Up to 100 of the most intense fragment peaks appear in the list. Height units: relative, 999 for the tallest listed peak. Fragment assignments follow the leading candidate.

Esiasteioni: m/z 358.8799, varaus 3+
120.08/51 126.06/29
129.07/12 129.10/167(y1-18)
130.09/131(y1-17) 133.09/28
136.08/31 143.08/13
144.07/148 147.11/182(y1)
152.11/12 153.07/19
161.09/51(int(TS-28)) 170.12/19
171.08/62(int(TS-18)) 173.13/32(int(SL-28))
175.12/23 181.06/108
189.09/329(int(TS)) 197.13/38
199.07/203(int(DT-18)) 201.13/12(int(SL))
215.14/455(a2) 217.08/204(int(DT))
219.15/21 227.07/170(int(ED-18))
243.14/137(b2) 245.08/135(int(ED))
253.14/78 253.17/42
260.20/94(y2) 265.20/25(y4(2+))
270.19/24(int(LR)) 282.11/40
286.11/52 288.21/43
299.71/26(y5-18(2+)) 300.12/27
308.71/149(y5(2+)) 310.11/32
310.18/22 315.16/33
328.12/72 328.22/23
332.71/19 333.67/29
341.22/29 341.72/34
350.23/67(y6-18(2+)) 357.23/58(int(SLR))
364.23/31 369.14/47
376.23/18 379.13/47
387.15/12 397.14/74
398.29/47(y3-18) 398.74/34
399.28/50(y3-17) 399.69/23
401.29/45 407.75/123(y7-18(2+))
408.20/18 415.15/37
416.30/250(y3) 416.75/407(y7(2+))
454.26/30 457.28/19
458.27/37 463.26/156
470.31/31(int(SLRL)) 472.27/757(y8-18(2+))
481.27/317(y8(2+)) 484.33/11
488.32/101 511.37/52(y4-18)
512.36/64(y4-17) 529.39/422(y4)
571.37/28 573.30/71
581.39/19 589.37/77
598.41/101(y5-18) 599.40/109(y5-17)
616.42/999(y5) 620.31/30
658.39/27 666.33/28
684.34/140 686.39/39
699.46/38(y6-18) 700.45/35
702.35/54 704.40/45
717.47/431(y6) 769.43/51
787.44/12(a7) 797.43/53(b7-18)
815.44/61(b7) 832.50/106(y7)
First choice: LEDTSLRLK, 99%
Molecular formula: C46H83N13O16; Calculated mass: 1073.6081 Da; Mass error: +9.1 ppm; Explained intensity: 74%; Backbone bonds with an ion: 8 of 8; Protein: Rab11 family-interacting protein 4 (RAB11FIP4, Q86YS3); Position in protein: 461-469; Neutral mass: 1073.618 Da

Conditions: Sample origin: Homo sapiens. The peptides result from digestion with trypsin. Fragmentation was carried out by HCD.